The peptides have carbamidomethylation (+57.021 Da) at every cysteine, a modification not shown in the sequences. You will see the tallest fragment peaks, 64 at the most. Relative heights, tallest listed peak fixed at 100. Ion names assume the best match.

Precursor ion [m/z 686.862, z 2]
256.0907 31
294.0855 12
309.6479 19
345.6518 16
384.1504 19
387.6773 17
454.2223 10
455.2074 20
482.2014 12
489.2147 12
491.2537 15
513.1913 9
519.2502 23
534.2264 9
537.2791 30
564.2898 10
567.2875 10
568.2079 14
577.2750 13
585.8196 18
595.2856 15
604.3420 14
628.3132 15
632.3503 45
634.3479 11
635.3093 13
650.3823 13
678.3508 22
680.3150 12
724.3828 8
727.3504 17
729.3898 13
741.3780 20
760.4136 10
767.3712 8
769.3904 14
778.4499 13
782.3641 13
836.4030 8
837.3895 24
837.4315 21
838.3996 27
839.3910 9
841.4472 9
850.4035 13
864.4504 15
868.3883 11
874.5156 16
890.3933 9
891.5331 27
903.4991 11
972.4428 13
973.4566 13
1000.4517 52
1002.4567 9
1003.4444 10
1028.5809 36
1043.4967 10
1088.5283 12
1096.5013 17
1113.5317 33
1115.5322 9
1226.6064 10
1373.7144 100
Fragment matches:
650.3823 → y5
778.4499 → y6 +Q
891.5331 → y7 +I
1028.5809 → y8 +H
482.2014 → b5
595.2856 → b6 +I
837.3895 → b8 +QN
1000.4517 → b9 +Y
1113.5317 → b10 +L
1226.6064 → b11 +I
874.5156 → y7-NH3
256.0907 → b3-H2O
577.2750 → b6-H2O
1096.5013 → b10-NH3
567.2875 → a6
678.3508 → p-NH3^2+
Peptide call: DSAAHIQNYLIK (confident, 99%)
Elemental formula: C61H97N17O19
Calculated monoisotopic mass: 1371.7147 Da
Share of listed intensity explained: 31%
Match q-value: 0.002
Measured neutral mass: 1371.709 Da
Residues the ladder does not order: D1-A4

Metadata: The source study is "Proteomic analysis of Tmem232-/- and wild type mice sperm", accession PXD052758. The biological material was derived from Mus musculus. Recorded for this sample: material: sperm from caudal epididymis; time: 8 weeks old; multiplexed genotypes: Tmem232 knockout and wild type. The digestion used trypsin. The data come from timsTOF Pro. Charge deconvolution was applied to those fragments whose charge was readable.